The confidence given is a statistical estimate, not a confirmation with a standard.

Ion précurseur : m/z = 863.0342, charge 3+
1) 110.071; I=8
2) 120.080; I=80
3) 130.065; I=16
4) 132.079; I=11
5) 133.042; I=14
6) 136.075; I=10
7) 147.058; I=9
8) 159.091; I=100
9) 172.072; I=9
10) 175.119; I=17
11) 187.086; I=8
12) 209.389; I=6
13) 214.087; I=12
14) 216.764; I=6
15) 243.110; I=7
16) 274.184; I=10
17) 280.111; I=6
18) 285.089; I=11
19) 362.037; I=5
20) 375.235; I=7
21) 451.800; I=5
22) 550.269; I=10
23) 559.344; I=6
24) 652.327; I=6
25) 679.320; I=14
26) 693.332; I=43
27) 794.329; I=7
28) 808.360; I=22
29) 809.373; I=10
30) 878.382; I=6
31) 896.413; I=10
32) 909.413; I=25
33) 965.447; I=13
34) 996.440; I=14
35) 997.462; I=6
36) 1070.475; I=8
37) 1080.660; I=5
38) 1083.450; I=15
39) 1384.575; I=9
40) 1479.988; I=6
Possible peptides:
  NGAGLHTASSC[+57.0215]FWDSSTDGSC[+71.0371]TVR	favoured, 70%
  other	outside chance, 30%
Precursor neutral mass: 2586.081 Da
Fragment annotation: [(110.071, "Imm-H"), (120.080, "Imm-F"), (133.042, "Imm-C(cam)"), (159.091, "Imm-W"), (172.072, "b_2"), (175.119, "y_1"), (243.110, "b_3"), (274.184, "y_2"), (375.235, "y_3"), (550.269, "b_6"), (693.332, "y_6"), (808.360, "y_7"), (896.413, "b_10"), (909.413, "y_8"), (996.440, "y_9"), (1384.575, "y_12")]

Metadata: The sample derives from Homo sapiens. Protein digestion was performed with trypsin. The peptide ions were fragmented by HCD; the mass spectrometer was LTQ Orbitrap Velos.